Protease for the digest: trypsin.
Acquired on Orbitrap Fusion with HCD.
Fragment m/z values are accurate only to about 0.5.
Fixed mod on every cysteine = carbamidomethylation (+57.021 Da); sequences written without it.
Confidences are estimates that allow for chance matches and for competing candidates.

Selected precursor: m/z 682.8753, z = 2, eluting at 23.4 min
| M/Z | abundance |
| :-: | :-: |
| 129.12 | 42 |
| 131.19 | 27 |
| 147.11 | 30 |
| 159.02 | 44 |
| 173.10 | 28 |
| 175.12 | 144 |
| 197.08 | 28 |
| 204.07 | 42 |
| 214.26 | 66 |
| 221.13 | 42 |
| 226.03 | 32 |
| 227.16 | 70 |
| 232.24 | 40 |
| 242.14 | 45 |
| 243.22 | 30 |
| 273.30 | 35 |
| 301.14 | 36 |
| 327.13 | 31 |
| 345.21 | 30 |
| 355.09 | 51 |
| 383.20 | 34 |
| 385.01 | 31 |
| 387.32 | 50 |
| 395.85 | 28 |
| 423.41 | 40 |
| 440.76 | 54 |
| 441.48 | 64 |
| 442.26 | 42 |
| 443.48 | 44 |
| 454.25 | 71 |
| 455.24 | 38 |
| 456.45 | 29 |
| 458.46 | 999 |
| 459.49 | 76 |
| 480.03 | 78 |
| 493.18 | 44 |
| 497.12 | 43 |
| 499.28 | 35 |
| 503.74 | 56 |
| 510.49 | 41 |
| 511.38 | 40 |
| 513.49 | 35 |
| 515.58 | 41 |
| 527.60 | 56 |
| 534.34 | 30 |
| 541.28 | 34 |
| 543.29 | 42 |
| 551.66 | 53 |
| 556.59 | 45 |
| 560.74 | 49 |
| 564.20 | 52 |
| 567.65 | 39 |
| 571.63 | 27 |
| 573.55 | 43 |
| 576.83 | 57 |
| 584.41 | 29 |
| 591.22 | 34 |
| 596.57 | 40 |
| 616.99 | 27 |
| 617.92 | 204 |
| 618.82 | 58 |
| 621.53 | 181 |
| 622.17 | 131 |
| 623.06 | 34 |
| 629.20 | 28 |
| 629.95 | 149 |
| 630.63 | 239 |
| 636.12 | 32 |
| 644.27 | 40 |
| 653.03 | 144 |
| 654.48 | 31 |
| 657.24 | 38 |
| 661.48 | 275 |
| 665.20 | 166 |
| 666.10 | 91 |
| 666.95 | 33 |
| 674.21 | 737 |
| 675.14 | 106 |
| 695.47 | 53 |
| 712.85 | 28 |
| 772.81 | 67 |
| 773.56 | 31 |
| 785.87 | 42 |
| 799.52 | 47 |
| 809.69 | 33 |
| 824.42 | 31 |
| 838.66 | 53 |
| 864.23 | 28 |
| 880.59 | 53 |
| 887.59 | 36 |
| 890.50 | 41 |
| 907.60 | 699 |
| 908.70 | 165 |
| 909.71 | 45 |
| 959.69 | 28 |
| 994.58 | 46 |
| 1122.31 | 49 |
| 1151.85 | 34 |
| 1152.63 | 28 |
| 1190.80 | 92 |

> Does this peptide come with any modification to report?
Nope.

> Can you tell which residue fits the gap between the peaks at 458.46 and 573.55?
Difference 115.09, in line with aspartate (D) (residue mass 115.03).

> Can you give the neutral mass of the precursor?
Multiplying (m/z − 1.00728) by 2 gives a neutral mass of 1363.736 Da.

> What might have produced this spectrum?
GREIAHQDIGLR
Estimated confidence: 99%

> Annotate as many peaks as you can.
{"175.12": "y1", "214.26": "b2", "458.46": "y4", "459.49": "y4 M+1", "510.49": "b5-NH3", "573.55": "y5", "674.21": "prec-H2O 2+", "838.66": "y7", "890.50": "b8-NH3", "907.60": "b8", "908.70": "b8 M+1", "1190.80": "b11"}

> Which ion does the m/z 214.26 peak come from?
Ion: b2. m/z: 214.26. Corresponds to the first 2 residues (GR), charge 1+.

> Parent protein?
Translation initiation factor IF-3 (infC, B7KV98), residues 129 to 140.

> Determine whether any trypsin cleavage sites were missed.
missed=1; after R2.

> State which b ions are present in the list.
b2, b8 and b11.